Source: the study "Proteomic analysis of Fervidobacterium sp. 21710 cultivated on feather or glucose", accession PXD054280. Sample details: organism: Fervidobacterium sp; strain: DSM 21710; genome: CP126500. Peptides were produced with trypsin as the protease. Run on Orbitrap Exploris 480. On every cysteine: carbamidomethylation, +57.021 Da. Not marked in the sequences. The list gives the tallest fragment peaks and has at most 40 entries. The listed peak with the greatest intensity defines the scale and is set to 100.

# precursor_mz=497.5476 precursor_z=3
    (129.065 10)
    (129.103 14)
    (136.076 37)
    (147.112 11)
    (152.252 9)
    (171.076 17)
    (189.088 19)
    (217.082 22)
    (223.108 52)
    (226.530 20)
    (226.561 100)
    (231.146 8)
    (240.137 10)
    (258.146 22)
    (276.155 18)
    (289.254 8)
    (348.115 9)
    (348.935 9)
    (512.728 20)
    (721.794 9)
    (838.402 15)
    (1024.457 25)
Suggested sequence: TDSYGEDGKFDEK [highly likely]
Formula: C63H91N15O27
Calculated mass: 1489.6209 Da
Share of listed intensity explained: 44%
Precursor neutral mass: 1489.621 Da
Stretches of unproven order: T1-D2, S3-Y4, G5-E6, D7-D11
Annotated peaks: y1 (147.11), y2 (276.16), y7 (838.40), y9 (1024.46), y9 2+ (512.73), b2 (217.08), y1-H2O (129.10), y2-H2O (258.15), a2 (189.09), Imm-Y (136.08)